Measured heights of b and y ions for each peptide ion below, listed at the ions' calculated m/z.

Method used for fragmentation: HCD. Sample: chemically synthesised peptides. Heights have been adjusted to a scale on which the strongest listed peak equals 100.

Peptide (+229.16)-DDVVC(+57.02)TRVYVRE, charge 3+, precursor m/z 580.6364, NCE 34
148.06|24.0 [y1+]
283.65|1.0 [y4++]
304.16|8.0 [y2+]
345.20|29.0 [b1+]
403.23|11.0 [y3+]
411.24|4.0 [y6++]
460.22|94.0 [b2+]
461.76|11.0 [y7++]
541.77|3.0 [y8++]
559.29|100.0 [b3+]
566.29|50.0 [y4+]
587.81|23.0 [b8++]
591.31|8.0 [y9++]
640.84|67.0 [y10++]
658.36|50.0 [b4+]
665.36|33.0 [y5+]
669.34|45.0 [b9++]
698.36|29.0 [y11++]
718.87|29.0 [b10++]
818.39|8.0 [b5+]
919.44|4.0 [b6+]

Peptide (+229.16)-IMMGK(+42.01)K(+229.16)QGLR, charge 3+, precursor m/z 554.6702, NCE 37
175.12|100.0 [y1+]
288.20|6.0 [y2+]
343.25|56.0 [b1+]
345.22|13.0 [y3+]
415.77|5.0 [y5++]
416.73|3.0 [b5++]
473.28|7.0 [y4+]
474.29|34.0 [b2+]
500.83|3.0 [y6++]
529.34|15.0 [y7++]
594.86|27.0 [y8++]
595.36|75.0 [b6++]
605.34|22.0 [b3+]
659.39|39.0 [b7++]
660.38|85.0 [y9++]
662.36|12.0 [b4+]
687.90|55.0 [b8++]
744.45|53.0 [b9++]
832.46|10.0 [b5+]
1057.67|7.0 [y7+]
1188.71|4.0 [y8+]
1319.75|5.0 [y9+]

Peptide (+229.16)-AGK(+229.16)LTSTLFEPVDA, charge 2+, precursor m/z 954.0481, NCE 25
205.08|2.0 [y2+]
301.21|3.0 [b1+]
304.15|2.0 [y3+]
401.20|53.0 [y4+]
530.25|6.0 [y5+]
559.35|5.0 [b7++]
615.89|13.0 [b8++]
677.31|3.0 [y6+]
689.43|23.0 [b9++]
715.49|1.0 [b3+]
753.95|100.0 [b10++]
802.48|14.0 [b11++]
828.57|1.0 [b4+]
852.01|30.0 [b12++]
909.52|38.0 [b13++]
929.62|2.0 [b5+]
1016.65|2.0 [b6+]
1117.70|2.0 [b7+]
1230.78|6.0 [b8+]
1377.85|7.0 [b9+]
1506.89|18.0 [b10+]

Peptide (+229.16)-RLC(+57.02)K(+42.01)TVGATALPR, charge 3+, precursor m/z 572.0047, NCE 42
175.12|70.0 [y1+]
193.64|15.0 [b1++]
272.17|44.0 [y2+]
279.17|3.0 [y5++]
330.20|4.0 [b3++]
385.26|13.0 [y3+]
386.27|13.0 [b1+]
415.25|15.0 [b4++]
443.26|7.0 [y9++]
456.29|26.0 [y4+]
465.77|26.0 [b5++]
499.36|8.0 [b2+]
515.31|16.0 [b6++]
543.82|27.0 [b7++]
557.34|35.0 [y5+]
579.34|30.0 [b8++]
628.38|21.0 [y6+]
629.86|23.0 [b9++]
659.39|58.0 [b3+]
665.38|9.0 [b10++]
685.40|100.0 [y7+]
770.45|6.0 [b12++]
784.47|31.0 [y8+]
885.52|15.0 [y9+]
930.54|7.0 [b5+]
1258.71|4.0 [b9+]
1329.75|7.0 [b10+]

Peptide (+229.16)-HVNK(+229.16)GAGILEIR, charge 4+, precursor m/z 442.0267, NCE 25
175.12|6.5 [y1+]
184.12|3.2 [b1++]
233.65|3.2 [b2++]
265.67|14.0 [y4++]
288.20|33.3 [y2+]
290.67|23.7 [b3++]
313.20|24.7 [b4+++]
322.21|3.2 [y5++]
332.21|69.9 [b5+++]
355.89|46.2 [b6+++]
367.23|26.9 [b1+]
374.90|79.6 [b7+++]
412.59|16.1 [b8+++]
417.25|38.7 [y3+]
450.29|4.3 [b9+++]
466.30|5.4 [b2+]
466.96|1.1 [y11+++]
469.30|5.4 [b4++]
493.30|5.4 [b10+++]
497.81|9.7 [b5++]
530.33|81.7 [y4+]
533.33|21.5 [b6++]
561.84|100.0 [b7++]
593.38|19.4 [y9++]
618.38|43.0 [b8++]
643.41|8.6 [y5+]
650.40|15.1 [y10++]
674.93|4.3 [b9++]
700.44|44.1 [y6+]
739.45|2.1 [b10++]
771.47|8.6 [y7+]
828.49|12.9 [y8+]

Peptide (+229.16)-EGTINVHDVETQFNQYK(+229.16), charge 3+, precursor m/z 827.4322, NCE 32
359.21|3.0 [b1+]
376.28|26.0 [y1+]
416.23|1.0 [b2+]
490.77|17.0 [b7++]
517.28|8.0 [b3+]
539.34|26.0 [y2+]
548.29|100.0 [b8++]
597.82|28.0 [b9++]
630.37|10.0 [b4+]
662.34|34.0 [b10++]
667.40|15.0 [y3+]
712.86|13.0 [b11++]
744.41|40.0 [b5+]
776.89|12.0 [b12++]
781.44|29.0 [y4+]
819.41|5.0 [y11++]
843.48|44.0 [b6+]
850.43|5.0 [b13++]
907.45|4.0 [b14++]
928.51|27.0 [y5+]
971.48|2.0 [b15++]
980.54|5.0 [b7+]
1056.57|10.0 [y6+]
1095.56|5.0 [b8+]
1157.62|15.0 [y7+]
1194.63|2.0 [b9+]
1286.66|10.0 [y8+]
1323.67|3.0 [b10+]
1385.73|4.0 [y9+]
1500.75|6.0 [y10+]

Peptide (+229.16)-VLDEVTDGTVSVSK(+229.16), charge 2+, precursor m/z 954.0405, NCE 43
329.24|84.0 [b1+]
376.28|31.0 [y1+]
442.32|26.0 [b2+]
463.31|48.0 [y2+]
557.35|100.0 [b3+]
562.38|14.0 [y3+]
649.41|30.0 [y4+]
686.39|59.0 [b4+]
748.48|9.0 [y5+]
785.46|19.0 [b5+]
849.52|3.0 [y6+]
886.51|5.0 [b6+]
906.55|17.0 [y7+]
1001.54|19.0 [b7+]
1021.57|3.0 [y8+]
1058.56|6.0 [b8+]
1122.62|5.0 [y9+]
1159.60|4.0 [b9+]
1221.69|2.0 [y10+]
1258.67|2.0 [b10+]
1345.70|1.0 [b11+]

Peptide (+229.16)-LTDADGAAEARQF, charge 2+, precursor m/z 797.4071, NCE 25
294.14|5.0 [y2+]
343.25|23.0 [b1+]
444.30|7.0 [b2+]
521.28|53.0 [y4+]
559.33|67.0 [b3+]
630.37|5.0 [b4+]
650.33|3.0 [y5+]
650.84|39.0 [b11++]
714.87|21.0 [b12++]
721.36|3.0 [y6+]
745.39|100.0 [b5+]
792.40|2.0 [y7+]
802.41|2.0 [b6+]
849.42|98.0 [y8+]
873.45|7.0 [b7+]
944.49|9.0 [b8+]
964.45|4.0 [y9+]
1035.49|36.0 [y10+]
1073.53|27.0 [b9+]
1150.51|4.0 [y11+]
1251.56|11.0 [y12+]

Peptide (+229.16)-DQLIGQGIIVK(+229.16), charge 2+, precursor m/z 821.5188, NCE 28
345.20|51.0 [b1+]
376.28|89.0 [y1+]
473.26|26.0 [b2+]
475.34|45.0 [y2+]
586.34|63.0 [b3+]
588.43|45.0 [y3+]
699.42|90.0 [b4+]
701.51|10.0 [y4+]
756.45|25.0 [b5+]
758.53|49.0 [y5+]
884.50|34.0 [b6+]
886.59|12.0 [y6+]
941.53|22.0 [b7+]
943.61|100.0 [y7+]
1054.61|34.0 [b8+]
1056.70|37.0 [y8+]
1167.69|39.0 [b9+]
1169.78|14.0 [y9+]
1266.76|36.0 [b10+]
1297.84|19.0 [y10+]

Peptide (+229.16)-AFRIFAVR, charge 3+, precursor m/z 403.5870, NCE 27
175.12|93.0 [y1+]
246.65|16.0 [y4++]
274.19|19.0 [y2+]
301.21|23.0 [b1+]
302.69|100.0 [b3++]
303.19|34.0 [y5++]
345.22|67.0 [y3+]
359.23|7.0 [b4++]
381.24|4.0 [y6++]
432.77|18.0 [b5++]
448.28|26.0 [b2+]
454.78|22.0 [y7++]
468.29|93.0 [b6++]
492.29|91.0 [y4+]
517.82|98.0 [b7++]
605.38|43.0 [y5+]
935.57|5.0 [b6+]

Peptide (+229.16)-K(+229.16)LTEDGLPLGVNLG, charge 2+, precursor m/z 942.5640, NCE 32
189.12|4.0 [y2+]
303.17|6.0 [y3+]
402.23|1.0 [y4+]
459.26|1.0 [y5+]
587.43|8.0 [b1+]
608.37|100.0 [b7++]
656.90|24.0 [b8++]
669.39|22.0 [y7+]
700.51|4.0 [b2+]
713.44|29.0 [b9++]
741.95|55.0 [b10++]
782.48|1.0 [y8+]
791.48|18.0 [b11++]
801.56|2.0 [b3+]
839.50|2.0 [y9+]
848.51|21.0 [b12++]
905.05|5.0 [b13++]
930.60|3.0 [b4+]
1045.63|13.0 [b5+]
1102.65|13.0 [b6+]
1215.73|38.0 [b7+]
1425.87|3.0 [b9+]
1482.89|2.0 [b10+]

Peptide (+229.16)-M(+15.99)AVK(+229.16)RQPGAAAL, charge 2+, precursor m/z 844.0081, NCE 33
377.21|43.0 [b1+]
448.24|17.0 [b2+]
499.29|52.0 [y6+]
547.31|13.0 [b3+]
570.86|8.0 [y9++]
594.87|73.0 [b6++]
620.39|13.0 [y10++]
627.35|10.0 [y7+]
643.39|6.0 [b7++]
655.91|43.0 [y11++]
671.91|15.0 [b8++]
707.42|62.0 [b9++]
742.94|84.0 [b10++]
778.46|100.0 [b11++]
783.45|33.0 [y8+]
904.57|10.0 [b4+]
1060.67|6.0 [b5+]
1140.71|20.0 [y9+]
1188.73|8.0 [b6+]
1239.77|9.0 [y10+]
1310.81|27.0 [y11+]

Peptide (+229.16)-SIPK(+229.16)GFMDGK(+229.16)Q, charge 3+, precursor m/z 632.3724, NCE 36
147.08|6.0 [y1+]
317.20|52.0 [b1+]
430.29|54.0 [b2+]
442.80|13.0 [b4++]
471.31|8.0 [b5++]
504.33|4.0 [y2+]
544.85|22.0 [b6++]
561.36|80.0 [y3+]
610.37|15.0 [b7++]
667.88|99.0 [b8++]
676.38|19.0 [y4+]
684.89|2.0 [y8++]
696.39|4.0 [b9++]
733.42|100.0 [y9++]
789.96|17.0 [y10++]
807.42|11.0 [y5+]
954.49|3.0 [y6+]
1011.51|12.0 [y7+]
1334.75|4.0 [b8+]